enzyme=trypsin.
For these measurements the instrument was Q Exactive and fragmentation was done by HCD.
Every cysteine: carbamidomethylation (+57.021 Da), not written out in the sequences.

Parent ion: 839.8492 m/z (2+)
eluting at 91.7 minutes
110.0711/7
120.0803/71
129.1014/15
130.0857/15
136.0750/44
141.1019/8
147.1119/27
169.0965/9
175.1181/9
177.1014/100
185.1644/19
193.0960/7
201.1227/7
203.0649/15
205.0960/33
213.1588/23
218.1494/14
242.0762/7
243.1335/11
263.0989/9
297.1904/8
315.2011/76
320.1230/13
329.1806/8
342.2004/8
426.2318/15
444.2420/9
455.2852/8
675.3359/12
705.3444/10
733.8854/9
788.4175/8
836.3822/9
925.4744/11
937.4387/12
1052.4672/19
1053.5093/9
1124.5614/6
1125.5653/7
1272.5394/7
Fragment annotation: F immonium (120.0803) | y1-18 (129.1014) | y1-17 (130.0857) | Y immonium (136.0750) | internal-PA-28 (141.1019) | y1 (147.1119) | internal-PA (169.0965) | a2 (177.1014) | y2-17 (201.1227) | internal-DS (203.0649) | b2 (205.0960) | y2 (218.1494) | internal-FD (263.0989) | y3-18 (297.1904) | y3 (315.2011) | b3 (320.1230) | y4-18 (426.2318) | y4 (444.2420) | y6 (705.3444) | y8 (937.4387) | y9 (1052.4672) | y11 (1272.5394)
Peptide: GFDSGYDTMNFEPAK (very likely)
Theoretical neutral mass: 1677.6981 Da; Bond coverage: 10 of 14